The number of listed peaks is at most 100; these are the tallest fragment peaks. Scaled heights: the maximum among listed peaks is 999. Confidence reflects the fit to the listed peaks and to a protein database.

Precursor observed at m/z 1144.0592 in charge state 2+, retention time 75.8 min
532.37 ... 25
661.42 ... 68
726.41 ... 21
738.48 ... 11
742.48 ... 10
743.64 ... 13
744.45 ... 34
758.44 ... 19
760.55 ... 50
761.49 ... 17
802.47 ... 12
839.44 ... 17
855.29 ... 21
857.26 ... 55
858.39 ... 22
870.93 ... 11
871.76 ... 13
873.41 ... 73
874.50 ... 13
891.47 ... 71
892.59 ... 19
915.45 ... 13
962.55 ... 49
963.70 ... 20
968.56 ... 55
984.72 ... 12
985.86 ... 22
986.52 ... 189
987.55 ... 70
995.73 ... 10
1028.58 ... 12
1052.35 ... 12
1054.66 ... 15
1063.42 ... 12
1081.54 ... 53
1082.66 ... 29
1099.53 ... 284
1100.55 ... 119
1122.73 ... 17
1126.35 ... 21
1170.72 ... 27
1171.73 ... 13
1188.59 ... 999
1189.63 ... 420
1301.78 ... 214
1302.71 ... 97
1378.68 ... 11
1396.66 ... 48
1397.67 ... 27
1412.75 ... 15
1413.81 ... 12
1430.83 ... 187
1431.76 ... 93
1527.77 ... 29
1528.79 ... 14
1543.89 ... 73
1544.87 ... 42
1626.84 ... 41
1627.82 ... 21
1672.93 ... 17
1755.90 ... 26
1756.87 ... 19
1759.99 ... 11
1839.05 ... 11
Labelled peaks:
m/z 532.37: y4
m/z 661.42: y5
m/z 726.41: b7-H2O
m/z 744.45: b7
m/z 760.55: y6
m/z 761.49: y6 isotope
m/z 857.26: b8
m/z 858.39: b8 isotope
m/z 873.41: y7-H2O
m/z 891.47: y7
m/z 892.59: y7 isotope
m/z 962.55: y8
m/z 963.70: y8 isotope
m/z 968.56: b9-H2O
m/z 986.52: b9
m/z 987.55: b9 isotope
m/z 1081.54: b10-H2O
m/z 1082.66: b10-H2O isotope
m/z 1099.53: b10
m/z 1100.55: b10 isotope
m/z 1170.72: y10-H2O
m/z 1171.73: y10-H2O isotope
m/z 1188.59: y10
m/z 1189.63: y10 isotope
m/z 1301.78: y11
m/z 1302.71: y11 isotope
m/z 1396.66: b13
m/z 1397.67: b13 isotope
m/z 1430.83: y12
m/z 1431.76: y12 isotope
m/z 1527.77: b14
m/z 1528.79: b14 isotope
m/z 1543.89: y13
m/z 1544.87: y13 isotope
m/z 1626.84: b15
m/z 1627.82: b15 isotope
m/z 1755.90: b16
m/z 1756.87: b16 isotope
Peptide call: ALIDDSEIELPEAMVETQQR - firm, 99%
Calculated monoisotopic mass: 2286.1049 Da | Backbone bonds with an ion: 9 of 19 | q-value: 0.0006 | From protein: Trigger factor (tig, A0A1M6FL79) | Taxon: Butyrivibrio fibrisolvens | Neutral mass: 2286.104 Da | Order not shown by the fragments: A1-E7, P11-E12, T17-R20

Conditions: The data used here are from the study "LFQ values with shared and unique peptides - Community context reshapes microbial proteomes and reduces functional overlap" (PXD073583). The digesting enzyme was trypsin. Fragmentation: CID. Fragments were measured at unit resolution, so match them within 0.5 m/z.